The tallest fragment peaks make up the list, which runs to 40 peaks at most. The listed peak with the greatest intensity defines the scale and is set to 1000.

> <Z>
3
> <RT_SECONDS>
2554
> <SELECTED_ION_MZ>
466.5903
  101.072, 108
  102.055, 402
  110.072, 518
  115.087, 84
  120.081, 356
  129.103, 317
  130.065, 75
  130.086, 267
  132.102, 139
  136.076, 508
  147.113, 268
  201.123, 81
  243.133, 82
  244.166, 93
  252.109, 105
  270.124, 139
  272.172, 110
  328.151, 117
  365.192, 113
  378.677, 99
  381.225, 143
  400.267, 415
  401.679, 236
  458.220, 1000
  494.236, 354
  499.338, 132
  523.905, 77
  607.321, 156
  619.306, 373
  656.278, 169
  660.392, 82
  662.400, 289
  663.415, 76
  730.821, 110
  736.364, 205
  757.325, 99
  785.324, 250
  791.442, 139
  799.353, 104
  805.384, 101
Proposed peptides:
- HNIEIEYVPRK (near certain, 99%)
Modifications: none; Formula: C63H100N18O18; Calculated mass: 1396.7463 Da; Mass error: +2.0 ppm; Matched intensity: 50%; Cleavages seen: 8 of 10; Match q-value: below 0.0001; Species: Mus musculus; Neutral mass: 1396.749 Da; Stretches of unproven order: H1-N2, P9-R10
Identified fragments:
110.072  immonium H
136.076  immonium Y
400.267  y3
102.055  immonium E
494.236  b4
129.103  y1-18
662.400  y5
147.113  y1
130.086  y1-17
736.364  b6
607.321  b5
791.442  y6
499.338  y4
365.192  b3
252.109  b2
243.133  internal IE

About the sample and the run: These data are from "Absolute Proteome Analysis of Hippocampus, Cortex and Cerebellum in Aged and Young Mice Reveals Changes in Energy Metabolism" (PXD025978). Source organism: Mus musculus. Sample details: strain: C57BL/10J; extract: SDS lysate, MED FASP LysC and trypsin digest. Proteolysis was carried out with trypsin. Instrument: Q Exactive HF; fragmentation: HCD.